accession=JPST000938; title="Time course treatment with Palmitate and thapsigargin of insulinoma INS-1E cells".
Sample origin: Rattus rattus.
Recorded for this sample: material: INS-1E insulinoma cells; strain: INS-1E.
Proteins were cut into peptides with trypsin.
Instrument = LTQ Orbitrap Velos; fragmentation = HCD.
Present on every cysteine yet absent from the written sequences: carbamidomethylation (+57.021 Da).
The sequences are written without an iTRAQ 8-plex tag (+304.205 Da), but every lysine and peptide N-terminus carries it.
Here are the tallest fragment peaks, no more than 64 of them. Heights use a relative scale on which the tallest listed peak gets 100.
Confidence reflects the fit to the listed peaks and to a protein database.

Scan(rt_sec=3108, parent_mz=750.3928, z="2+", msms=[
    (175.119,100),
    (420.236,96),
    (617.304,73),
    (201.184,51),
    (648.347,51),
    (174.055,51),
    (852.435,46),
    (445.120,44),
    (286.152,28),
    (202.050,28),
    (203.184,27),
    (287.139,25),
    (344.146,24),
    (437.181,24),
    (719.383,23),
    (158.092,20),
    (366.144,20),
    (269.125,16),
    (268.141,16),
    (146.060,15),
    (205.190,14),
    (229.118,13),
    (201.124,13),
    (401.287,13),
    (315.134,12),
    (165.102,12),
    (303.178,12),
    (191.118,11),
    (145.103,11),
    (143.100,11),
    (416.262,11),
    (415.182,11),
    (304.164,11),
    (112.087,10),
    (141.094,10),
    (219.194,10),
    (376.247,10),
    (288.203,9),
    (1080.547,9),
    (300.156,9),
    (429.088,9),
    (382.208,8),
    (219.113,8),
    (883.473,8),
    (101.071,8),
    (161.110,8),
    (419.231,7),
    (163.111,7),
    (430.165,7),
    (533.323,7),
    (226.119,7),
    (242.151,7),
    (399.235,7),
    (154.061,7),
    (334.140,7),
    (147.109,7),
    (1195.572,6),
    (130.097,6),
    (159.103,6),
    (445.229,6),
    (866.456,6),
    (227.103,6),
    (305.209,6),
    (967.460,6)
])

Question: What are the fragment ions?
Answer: immonium Q 101.071; immonium R-NH3 112.087; y1-NH3 158.092; y1 175.119; AF-CO internal 191.118; ID-CO internal 201.124; AF internal 219.113; ID internal 229.118; LQ internal 242.151; y2-NH3 286.152; IDA internal 300.156; y2 303.178; whole tag 305.209; DAF internal 334.140; FW[Dioxidation] internal 366.144; y3-NH3 399.235; y3 416.262; b1 420.236; AFW[Dioxidation] internal 437.181; b2 533.323; y4-NH3 617.304; b3 648.347; b4 719.383; y6 852.435; b5 866.456; y7 967.460; y8 1080.547

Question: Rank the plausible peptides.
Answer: DIDAFW[Dioxidation]LQR
Est. probability: 90%

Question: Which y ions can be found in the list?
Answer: y1, y2, y3, y6, y7 and y8.